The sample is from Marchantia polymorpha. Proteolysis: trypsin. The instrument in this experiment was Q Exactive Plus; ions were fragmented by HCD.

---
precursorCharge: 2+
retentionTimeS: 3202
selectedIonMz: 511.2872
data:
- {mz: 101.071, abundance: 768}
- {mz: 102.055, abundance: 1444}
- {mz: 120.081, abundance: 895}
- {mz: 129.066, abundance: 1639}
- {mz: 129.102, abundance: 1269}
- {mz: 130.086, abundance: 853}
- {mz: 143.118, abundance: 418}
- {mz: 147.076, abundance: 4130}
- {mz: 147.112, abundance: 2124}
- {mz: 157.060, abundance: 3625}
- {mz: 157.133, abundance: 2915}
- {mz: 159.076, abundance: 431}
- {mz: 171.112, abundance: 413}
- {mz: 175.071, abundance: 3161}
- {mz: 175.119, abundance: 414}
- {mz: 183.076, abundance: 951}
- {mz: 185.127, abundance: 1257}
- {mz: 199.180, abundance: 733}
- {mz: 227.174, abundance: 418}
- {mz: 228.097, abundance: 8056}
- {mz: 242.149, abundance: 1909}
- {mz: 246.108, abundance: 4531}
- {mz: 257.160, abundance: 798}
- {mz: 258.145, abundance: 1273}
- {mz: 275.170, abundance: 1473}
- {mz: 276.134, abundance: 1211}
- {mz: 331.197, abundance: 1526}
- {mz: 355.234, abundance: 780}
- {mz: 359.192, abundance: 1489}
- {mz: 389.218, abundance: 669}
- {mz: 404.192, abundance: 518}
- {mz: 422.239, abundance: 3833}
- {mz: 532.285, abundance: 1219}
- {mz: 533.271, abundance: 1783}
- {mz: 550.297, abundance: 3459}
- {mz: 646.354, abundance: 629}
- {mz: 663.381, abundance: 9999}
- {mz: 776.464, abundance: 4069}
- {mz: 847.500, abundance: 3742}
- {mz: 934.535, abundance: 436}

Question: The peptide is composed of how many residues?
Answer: 9 residues.

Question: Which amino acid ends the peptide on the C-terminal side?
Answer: It is lysine (K).

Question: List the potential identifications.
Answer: SSAIIQFQK (prob. 99%)

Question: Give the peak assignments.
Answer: 663.381 is y5 | 228.097 is b3-H2O | 246.108 is b3 | 147.076 is a2 | 776.464 is y6 | 422.239 is y3 | 847.500 is y7 | 157.060 is b2-H2O | 550.297 is y4 | 175.071 is b2 | 157.133 is AI-CO internal | 147.112 is y1 | 242.149 is IQ internal | 533.271 is y4-NH3 | 331.197 is a4 | 359.192 is b4 | 275.170 is y2 | 258.145 is y2-NH3 | 129.102 is y1-H2O | 185.127 is AI internal | 532.285 is y4-H2O | 276.134 is QF internal | 120.081 is imm(F) | 130.086 is y1-NH3 | 257.160 is y2-H2O | 355.234 is IIQ internal | 101.071 is imm(Q) | 199.180 is II-CO internal | 389.218 is IQF internal | 646.354 is y5-NH3 | 404.192 is QFQ internal | 934.535 is y8 | 159.076 is SA internal | 227.174 is II internal

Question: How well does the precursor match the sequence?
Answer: Compared with the calculated m/z (511.2875), the error amounts to -0.5 ppm.

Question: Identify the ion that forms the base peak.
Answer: The signal at m/z 663.381 is annotated y5: the last 5 residues (IQFQK), charge 1+.

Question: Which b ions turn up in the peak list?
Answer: b2, b3 and b4.